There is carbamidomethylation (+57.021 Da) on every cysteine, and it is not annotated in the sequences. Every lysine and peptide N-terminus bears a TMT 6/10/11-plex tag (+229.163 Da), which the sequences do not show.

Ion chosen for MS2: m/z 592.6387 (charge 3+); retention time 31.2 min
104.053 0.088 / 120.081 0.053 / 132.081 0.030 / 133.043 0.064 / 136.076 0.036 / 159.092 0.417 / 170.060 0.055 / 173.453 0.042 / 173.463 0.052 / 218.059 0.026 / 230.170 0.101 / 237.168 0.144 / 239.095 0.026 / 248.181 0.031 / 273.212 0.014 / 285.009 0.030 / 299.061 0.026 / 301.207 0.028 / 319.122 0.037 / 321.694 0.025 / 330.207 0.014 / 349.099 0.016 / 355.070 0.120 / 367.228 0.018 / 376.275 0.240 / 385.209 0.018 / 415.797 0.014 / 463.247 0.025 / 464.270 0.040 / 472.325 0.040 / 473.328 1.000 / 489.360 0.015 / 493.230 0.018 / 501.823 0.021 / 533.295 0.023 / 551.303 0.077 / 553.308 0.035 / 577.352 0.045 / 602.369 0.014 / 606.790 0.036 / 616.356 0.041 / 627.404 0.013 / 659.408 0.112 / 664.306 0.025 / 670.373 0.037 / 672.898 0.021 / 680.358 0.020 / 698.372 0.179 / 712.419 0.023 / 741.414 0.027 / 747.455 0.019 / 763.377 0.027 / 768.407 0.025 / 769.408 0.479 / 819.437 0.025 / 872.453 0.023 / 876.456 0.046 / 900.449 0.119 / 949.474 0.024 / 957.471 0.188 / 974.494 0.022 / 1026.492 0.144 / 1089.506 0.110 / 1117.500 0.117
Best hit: AYSFAMGCWPK
Reliability: 99%
Modifications: only the fixed ones | Precursor mass error: +0.1 ppm | Bond coverage: 10 of 10 | Protein: ERI1 exoribonuclease 3 (ERI3, O43414) | Protein positions: 278-288 | Organism: Homo sapiens | Neutral mass: 1774.894 Da | Order not shown by the fragments: none
Peaks accounted for:
104.053 0.088 [imm(M)] / 120.081 0.053 [imm(F)] / 132.081 0.030 [unassigned] / 133.043 0.064 [imm(C(cam))] / 136.076 0.036 [imm(Y)] / 159.092 0.417 [imm(W)] / 170.060 0.055 [unassigned] / 173.453 0.042 [unassigned] / 173.463 0.052 [unassigned] / 218.059 0.026 [GC internal] / 230.170 0.101 [intact tag] / 237.168 0.144 [y2++] / 239.095 0.026 [unassigned] / 248.181 0.031 [unassigned] / 273.212 0.014 [a1] / 285.009 0.030 [unassigned] / 299.061 0.026 [unassigned] / 301.207 0.028 [b1] / 319.122 0.037 [unassigned] / 321.694 0.025 [y3-NH3++] / 330.207 0.014 [y3++] / 349.099 0.016 [MGC internal] / 355.070 0.120 [unassigned] / 367.228 0.018 [unassigned] / 376.275 0.240 [y1] / 385.209 0.018 [unassigned] / 415.797 0.014 [unassigned] / 463.247 0.025 [unassigned] / 464.270 0.040 [b2] / 472.325 0.040 [unassigned] / 473.328 1.000 [y2] / 489.360 0.015 [unassigned] / 493.230 0.018 [unassigned] / 501.823 0.021 [unassigned] / 533.295 0.023 [b3-H2O] / 551.303 0.077 [b3] / 553.308 0.035 [unassigned] / 577.352 0.045 [unassigned] / 602.369 0.014 [unassigned] / 606.790 0.036 [unassigned] / 616.356 0.041 [unassigned] / 627.404 0.013 [unassigned] / 659.408 0.112 [y3] / 664.306 0.025 [unassigned] / 670.373 0.037 [a4] / 672.898 0.021 [unassigned] / 680.358 0.020 [b4-H2O] / 698.372 0.179 [b4] / 712.419 0.023 [unassigned] / 741.414 0.027 [a5] / 747.455 0.019 [unassigned] / 763.377 0.027 [unassigned] / 768.407 0.025 [unassigned] / 769.408 0.479 [b5] / 819.437 0.025 [y4] / 872.453 0.023 [a6] / 876.456 0.046 [y5] / 900.449 0.119 [b6] / 949.474 0.024 [unassigned] / 957.471 0.188 [b7] / 974.494 0.022 [unassigned] / 1026.492 0.144 [unassigned] / 1089.506 0.110 [a8] / 1117.500 0.117 [b8]

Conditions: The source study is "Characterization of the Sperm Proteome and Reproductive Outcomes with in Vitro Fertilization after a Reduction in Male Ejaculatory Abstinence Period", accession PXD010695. Taxonomy: Homo sapiens. Sample conditions: material: sperm from semen; clinical group: normal. Cleavage enzyme: trypsin. MS instrument: Orbitrap Fusion | fragmentation: HCD.